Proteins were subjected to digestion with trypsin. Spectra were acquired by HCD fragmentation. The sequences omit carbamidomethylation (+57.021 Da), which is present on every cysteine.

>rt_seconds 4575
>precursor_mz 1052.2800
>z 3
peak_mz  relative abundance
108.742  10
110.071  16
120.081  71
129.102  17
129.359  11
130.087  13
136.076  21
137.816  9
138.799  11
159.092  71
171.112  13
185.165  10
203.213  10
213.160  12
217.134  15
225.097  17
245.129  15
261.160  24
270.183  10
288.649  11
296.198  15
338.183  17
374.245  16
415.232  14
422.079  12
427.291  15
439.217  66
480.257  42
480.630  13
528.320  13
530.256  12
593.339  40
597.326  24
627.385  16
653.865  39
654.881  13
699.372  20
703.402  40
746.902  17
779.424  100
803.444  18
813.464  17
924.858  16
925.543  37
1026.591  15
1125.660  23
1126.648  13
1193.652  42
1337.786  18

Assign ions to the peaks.
y(3) +YEK 439.217, y(5) +FI 699.372, y(7) +II 925.543, y(8) +T 1026.591, y(9) +V 1125.660, y(11) +VL 1337.786, b(2) +SH 225.097, b(3) +L 338.183, b(5) +AA 480.257, b(6) +L 593.339, b(7) +W 779.424, b(11) 1193.652, b(11)++ 597.326, b(12)++ +I 653.865, b(13)++ +V 703.402, b(15)++ +AE 803.444, y(1)-H2O 129.102, y(1)-NH3 130.087, int LG 171.112, int IV-CO 185.165, int IV 213.160, int PF-CO 217.134, int PF 245.129, int FL 261.160, int GIV 270.183, int IIF 374.245, int PFLG 415.232, int LVTI 427.291, int PFLGI 528.320, int PFLGIV 627.385, H immonium 110.071, F immonium 120.081, Y immonium 136.076, W immonium 159.092

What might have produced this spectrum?
SHLAALWPFLGIVAEVLVLVTIIFIYEK
Estimated probability: 99%
Other contenders: nothing close

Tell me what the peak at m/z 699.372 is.
mz=699.372; ion=y(5); description=the last 5 residues (FIYEK), charge 1+